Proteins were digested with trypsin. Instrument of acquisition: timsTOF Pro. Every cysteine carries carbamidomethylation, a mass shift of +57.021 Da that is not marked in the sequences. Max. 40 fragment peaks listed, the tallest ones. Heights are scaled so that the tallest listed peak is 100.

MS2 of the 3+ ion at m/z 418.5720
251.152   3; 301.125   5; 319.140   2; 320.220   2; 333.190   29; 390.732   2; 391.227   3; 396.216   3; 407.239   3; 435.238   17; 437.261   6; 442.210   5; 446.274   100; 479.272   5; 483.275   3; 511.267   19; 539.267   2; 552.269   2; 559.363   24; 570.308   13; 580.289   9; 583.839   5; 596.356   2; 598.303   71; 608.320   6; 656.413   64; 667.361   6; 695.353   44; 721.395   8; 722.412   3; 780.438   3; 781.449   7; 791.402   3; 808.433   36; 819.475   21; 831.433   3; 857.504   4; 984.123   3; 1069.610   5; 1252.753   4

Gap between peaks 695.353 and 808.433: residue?
They sit 113.080 apart, and that matches leucine or isoleucine (L/I) (residue mass 113.084).

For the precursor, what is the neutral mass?
The expression (m/z − 1.00728) × 3 evaluates to 1252.694 Da.

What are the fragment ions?
- y3, 333.190
- y4, 446.274
- y5, 559.363
- y6, 656.413
- y7, 819.475
- y9, 1069.610
- y10(2+), 583.839
- b4, 435.238
- b5, 598.303
- b6, 695.353
- b7, 808.433
- b5-H2O, 580.289
- a4, 407.239
- a5, 570.308
- a6, 667.361
- a7, 780.438
- internal LH, 251.152
- internal PLHY, 511.267
- internal PLHYP, 608.320

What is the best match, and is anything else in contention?
SPLHYPILGTR
Chance of being right: 99%

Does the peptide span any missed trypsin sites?
None were missed.